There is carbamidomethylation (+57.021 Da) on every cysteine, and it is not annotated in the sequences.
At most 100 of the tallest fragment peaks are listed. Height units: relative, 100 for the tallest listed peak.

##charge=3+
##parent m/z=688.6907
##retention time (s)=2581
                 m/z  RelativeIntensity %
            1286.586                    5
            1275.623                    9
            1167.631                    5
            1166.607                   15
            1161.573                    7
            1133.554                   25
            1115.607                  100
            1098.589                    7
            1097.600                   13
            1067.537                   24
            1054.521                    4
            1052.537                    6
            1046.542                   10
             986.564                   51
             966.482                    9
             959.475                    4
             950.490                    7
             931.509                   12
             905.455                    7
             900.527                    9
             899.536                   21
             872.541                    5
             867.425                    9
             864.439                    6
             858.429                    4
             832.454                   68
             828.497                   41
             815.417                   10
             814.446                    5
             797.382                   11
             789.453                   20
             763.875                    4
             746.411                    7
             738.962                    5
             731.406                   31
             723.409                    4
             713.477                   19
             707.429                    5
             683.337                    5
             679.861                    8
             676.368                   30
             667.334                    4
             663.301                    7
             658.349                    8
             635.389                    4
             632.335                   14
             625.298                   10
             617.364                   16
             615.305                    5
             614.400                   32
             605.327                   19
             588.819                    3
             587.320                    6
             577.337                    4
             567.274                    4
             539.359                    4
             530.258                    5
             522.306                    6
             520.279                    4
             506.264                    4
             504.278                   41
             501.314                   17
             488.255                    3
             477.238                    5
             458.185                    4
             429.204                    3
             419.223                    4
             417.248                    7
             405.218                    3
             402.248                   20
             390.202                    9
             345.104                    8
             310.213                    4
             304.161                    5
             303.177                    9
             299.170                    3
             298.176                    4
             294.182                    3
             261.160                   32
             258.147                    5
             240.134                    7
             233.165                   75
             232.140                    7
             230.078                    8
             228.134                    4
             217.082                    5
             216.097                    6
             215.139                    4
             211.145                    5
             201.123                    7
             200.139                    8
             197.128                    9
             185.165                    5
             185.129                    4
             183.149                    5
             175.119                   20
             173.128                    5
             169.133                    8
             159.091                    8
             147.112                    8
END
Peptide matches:
* KEFTVAINDDVTNLSLER 99%
Elemental formula: C89H146N24O32; Explained intensity: 34%; Bonds covered: 16 of 17; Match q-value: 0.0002; Measured neutral mass: 2063.050 Da
Labelled peaks: 175.119 y1, 240.134 b2-H2O, 258.147 b2, 299.170 internal AIN, 304.161 y2, 345.104 internal NDD, 405.218 b3, 417.248 y3, 458.185 internal INDD, 488.255 b4-H2O, 504.278 y4, 506.264 b4, 567.274 b10++, 577.337 a5, 587.320 b5-H2O, 605.327 b5, 617.364 y5, 658.349 b6-H2O, 667.334 b12++, 676.368 b6, 731.406 y6, 789.453 b7, 814.446 y7-H2O, 815.417 y7-NH3, 832.454 y7, 931.509 y8, 959.475 y17-H2O++, 1046.542 y9, 1133.554 b10, 1161.573 y10, 1275.623 y11
Further peaks fit a co-eluting peptide: FIESADVLVVAGR (2+), giving 232.140 y2, 261.160 b2, 303.177 y3, 390.202 b3, 402.248 y4, 477.238 b4, 501.314 y5, 614.400 y6, 663.301 b6, 828.497 y8, 899.536 y9, 986.564 y10, 1115.607 y11

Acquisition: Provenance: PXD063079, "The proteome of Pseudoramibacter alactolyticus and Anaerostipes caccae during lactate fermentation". Organisms in this study: Anaerostipes caccae and Pseudoramibacter alactolyticus. Conditions of this sample: material: cells; time: mid-exponential phase. Proteolysis: trypsin. Tandem mass spectra were obtained on Q Exactive by means of HCD fragmentation.